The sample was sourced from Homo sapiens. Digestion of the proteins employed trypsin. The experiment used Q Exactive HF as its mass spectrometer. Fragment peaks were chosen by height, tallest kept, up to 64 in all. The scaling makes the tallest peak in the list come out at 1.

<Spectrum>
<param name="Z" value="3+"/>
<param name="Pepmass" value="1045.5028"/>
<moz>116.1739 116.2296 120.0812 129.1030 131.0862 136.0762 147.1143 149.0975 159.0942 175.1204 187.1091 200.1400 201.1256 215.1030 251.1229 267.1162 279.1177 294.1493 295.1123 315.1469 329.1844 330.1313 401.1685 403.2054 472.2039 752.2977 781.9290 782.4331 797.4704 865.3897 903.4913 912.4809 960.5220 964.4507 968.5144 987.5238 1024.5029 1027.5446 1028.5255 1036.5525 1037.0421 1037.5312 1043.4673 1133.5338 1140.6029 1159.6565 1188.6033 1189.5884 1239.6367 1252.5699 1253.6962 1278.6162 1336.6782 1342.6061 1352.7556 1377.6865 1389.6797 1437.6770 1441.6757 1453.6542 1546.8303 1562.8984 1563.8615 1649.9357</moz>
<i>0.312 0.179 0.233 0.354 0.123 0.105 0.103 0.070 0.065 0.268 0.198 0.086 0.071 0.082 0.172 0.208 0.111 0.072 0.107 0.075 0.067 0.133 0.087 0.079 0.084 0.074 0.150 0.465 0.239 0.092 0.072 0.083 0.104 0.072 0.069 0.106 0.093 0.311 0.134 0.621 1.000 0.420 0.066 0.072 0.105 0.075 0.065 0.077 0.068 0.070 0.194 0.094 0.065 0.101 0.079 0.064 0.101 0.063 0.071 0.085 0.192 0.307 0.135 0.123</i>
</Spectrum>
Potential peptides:
1. DVDAAYM(ox)NKVELEAKVDALMDEINFM(ox)K: 0.80
2. DVDAAYM(ox)NKVELEAKVDALM(ox)DEINFMK: 0.10
Species: Homo sapiens
Precursor neutral mass: 3133.487 Da
Ion assignments (first sequence):
| m/z | ion |
|---|---|
| 120.0812 | imm F |
| 129.1030 | y1-H2O |
| 136.0762 | imm Y |
| 147.1143 | y1 |
| 187.1091 | a2 |
| 215.1030 | b2 |
| 294.1493 | y2 |
| 330.1313 | b3 |
| 401.1685 | b4 |
| 472.2039 | b5 |
| 1043.4673 | y8 |
| 1252.5699 | b11 |
| 1278.6162 | y11-CH4SO |
| 1342.6061 | y11 |
| 1377.6865 | y12-CH4SO |
| 1441.6757 | y12 |